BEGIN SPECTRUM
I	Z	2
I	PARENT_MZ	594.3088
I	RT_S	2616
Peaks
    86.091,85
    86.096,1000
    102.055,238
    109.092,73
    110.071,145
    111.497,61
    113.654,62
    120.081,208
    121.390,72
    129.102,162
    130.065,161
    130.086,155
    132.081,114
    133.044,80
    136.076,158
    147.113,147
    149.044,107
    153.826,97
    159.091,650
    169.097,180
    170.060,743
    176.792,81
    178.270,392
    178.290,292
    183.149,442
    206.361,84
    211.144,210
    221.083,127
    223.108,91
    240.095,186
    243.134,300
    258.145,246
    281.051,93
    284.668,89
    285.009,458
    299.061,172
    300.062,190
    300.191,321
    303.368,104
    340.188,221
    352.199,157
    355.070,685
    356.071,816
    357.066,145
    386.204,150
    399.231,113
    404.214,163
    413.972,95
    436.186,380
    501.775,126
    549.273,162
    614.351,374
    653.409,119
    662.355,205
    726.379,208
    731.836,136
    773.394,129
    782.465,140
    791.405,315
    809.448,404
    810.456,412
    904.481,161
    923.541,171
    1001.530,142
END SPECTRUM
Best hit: WPLELLC(cam)EK - 85%; WPLELIC(cam)EK - 10%
Error: -2.2 ppm
Intensity explained: 29%
Bond coverage: 7 of 8
Observed mass: 1186.603 Da
Residues the ladder does not order: C7-E8
Ion assignments, assuming the first:
86.096: imm L/I
102.055: imm E
129.102: y(1)-H2O
130.086: y(1)-NH3
133.044: imm C(cam)
147.113: y(1)
159.091: imm W
258.145: y(2)-H2O
340.188: PLE internal
436.186: y(3)
549.273: y(4)
662.355: y(5)
791.405: y(6)
904.481: y(7)
1001.530: y(8)

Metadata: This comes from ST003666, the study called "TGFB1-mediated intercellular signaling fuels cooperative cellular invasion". Taxon: Homo sapiens. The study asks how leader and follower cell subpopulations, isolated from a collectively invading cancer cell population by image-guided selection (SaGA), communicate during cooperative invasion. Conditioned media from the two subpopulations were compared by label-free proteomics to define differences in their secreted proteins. Sample conditions: material: conditioned medium; strain: leader subpopulation. Proteins were proteolysed with trypsin. How were the spectra acquired? On Thermo Orbitrap Fusion Lumos Tribrid, using HCD.